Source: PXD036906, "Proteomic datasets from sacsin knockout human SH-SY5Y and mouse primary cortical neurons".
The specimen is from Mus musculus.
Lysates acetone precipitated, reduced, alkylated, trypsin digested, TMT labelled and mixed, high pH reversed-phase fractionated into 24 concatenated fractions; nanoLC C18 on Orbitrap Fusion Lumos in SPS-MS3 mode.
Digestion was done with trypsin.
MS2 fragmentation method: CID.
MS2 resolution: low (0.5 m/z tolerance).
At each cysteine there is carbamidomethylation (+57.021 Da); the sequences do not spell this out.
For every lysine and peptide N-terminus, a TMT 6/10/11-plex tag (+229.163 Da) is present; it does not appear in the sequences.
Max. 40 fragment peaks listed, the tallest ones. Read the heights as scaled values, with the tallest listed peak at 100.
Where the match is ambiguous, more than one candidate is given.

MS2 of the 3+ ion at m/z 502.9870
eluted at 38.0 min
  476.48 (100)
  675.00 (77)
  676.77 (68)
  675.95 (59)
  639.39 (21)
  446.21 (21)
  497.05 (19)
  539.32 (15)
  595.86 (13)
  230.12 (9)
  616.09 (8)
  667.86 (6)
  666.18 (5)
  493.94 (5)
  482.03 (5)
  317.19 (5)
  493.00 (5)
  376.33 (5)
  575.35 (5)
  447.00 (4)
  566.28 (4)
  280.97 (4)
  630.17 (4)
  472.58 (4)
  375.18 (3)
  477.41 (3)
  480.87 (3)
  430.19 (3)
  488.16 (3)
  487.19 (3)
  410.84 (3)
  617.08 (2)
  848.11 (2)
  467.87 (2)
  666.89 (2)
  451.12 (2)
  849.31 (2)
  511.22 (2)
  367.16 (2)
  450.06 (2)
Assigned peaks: b_1 317.19 | y_1 376.33 | y_3^2+ 410.84 | b_2 430.19 | y_4^2+ 446.21 | b_3 487.19 | prec-H2O^3+ 497.05 | y_6^2+ 539.32 | b_7^2+ 566.28 | y_7^2+ 595.86
Likeliest peptide: SIGEASKK, probable, 90%
Modifications: only the fixed ones; Cleavages seen: 6 of 7; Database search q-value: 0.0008; Protein: Talin-2 (Tln2, Q71LX4); Protein positions: 1218-1225; Taxon: Mus musculus; Residues whose order the peaks leave open: S6-K7